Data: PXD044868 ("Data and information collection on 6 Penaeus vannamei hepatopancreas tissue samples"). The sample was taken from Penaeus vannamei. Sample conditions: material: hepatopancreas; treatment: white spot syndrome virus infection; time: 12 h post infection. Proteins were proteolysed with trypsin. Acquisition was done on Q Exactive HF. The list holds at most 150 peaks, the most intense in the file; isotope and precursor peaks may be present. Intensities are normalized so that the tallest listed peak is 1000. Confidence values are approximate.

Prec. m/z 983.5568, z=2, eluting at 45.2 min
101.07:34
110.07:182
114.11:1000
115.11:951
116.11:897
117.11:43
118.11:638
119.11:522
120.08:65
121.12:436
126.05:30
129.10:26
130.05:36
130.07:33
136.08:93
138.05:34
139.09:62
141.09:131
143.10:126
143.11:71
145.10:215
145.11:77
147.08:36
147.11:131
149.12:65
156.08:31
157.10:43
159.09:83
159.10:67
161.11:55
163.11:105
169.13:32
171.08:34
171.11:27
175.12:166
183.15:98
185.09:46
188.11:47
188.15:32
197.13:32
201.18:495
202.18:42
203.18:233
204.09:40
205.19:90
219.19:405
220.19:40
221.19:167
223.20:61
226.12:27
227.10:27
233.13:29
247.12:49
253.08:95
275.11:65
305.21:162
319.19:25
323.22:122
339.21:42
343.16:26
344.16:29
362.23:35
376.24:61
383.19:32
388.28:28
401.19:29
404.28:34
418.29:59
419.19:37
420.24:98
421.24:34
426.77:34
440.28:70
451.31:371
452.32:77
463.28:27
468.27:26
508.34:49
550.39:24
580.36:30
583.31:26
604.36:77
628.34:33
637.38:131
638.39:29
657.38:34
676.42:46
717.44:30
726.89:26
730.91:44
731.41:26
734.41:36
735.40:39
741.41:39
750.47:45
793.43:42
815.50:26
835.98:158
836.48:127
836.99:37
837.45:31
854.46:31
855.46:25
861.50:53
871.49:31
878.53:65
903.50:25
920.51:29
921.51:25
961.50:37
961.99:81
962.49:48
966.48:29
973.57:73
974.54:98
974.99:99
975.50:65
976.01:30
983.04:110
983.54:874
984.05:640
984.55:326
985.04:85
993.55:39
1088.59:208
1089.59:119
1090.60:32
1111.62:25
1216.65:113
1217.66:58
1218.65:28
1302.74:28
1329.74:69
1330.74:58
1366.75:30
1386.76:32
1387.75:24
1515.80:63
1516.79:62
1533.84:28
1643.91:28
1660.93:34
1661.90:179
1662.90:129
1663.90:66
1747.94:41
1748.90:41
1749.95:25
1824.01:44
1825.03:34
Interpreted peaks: 451.31 y1 | 580.36 y2 | 637.38 y3 | 750.47 y4 | 878.53 y5 | 993.55 y6 | 1366.75 y9 | 973.57 b6 | 1088.59 b7 | 1216.65 b8 | 1329.74 b9 | 1386.76 b10 | 1515.80 b11 | 861.50 y5-NH3 | 1533.84 y11-NH3 | 101.07 imm Q | 136.08 imm Y | 114.11 reporter ion | 115.11 reporter ion | 116.11 reporter ion | 117.11 reporter ion | 118.11 reporter ion | 119.11 reporter ion | 121.12 reporter ion | 452.32 y1 13C | 638.39 y3 13C | 1089.59 b7 13C | 1090.60 b7 13C2 | 1217.66 b8 13C | 1330.74 b9 13C | 1516.79 b11 13C
Possible peptides:
  [iTRAQ8plex]-Q[Ammonia-loss]LAPIYDQLGEK[iTRAQ8plex]: 0.65
Observed mass: 1965.099 Da